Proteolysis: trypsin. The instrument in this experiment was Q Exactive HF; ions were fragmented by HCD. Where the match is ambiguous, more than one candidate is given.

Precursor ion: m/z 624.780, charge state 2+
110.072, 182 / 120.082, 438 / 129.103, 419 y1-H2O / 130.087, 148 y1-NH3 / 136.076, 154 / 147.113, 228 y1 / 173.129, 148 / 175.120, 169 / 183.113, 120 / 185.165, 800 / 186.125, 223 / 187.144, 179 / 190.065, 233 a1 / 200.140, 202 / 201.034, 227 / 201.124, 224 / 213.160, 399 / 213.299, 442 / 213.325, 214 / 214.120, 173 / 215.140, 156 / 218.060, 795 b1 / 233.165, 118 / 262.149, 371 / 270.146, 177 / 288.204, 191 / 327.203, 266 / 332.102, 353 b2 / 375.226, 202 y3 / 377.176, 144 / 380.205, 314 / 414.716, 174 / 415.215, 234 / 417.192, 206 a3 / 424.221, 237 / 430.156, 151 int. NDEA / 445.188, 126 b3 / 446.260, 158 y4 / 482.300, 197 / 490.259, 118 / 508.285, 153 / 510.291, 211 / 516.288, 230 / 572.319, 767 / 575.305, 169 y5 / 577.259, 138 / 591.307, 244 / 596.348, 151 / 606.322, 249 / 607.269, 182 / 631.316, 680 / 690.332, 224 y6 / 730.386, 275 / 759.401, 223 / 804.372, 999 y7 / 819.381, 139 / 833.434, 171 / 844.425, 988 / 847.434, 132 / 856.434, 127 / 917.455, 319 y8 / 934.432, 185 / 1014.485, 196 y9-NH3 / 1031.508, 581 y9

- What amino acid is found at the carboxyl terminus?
  K, that is, lysine.

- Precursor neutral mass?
  From (m/z − 1.00728) × 2 we get 1247.545 Da.

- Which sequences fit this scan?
  [Carbamidomethyl]-C[Carbamidomethyl]NINDEALDK, probability 90%

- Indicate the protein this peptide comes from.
  Uncharacterized protein isoform X1 (si:dkey-58f10.7, A0A8M2BCN1), residues 122 to 131.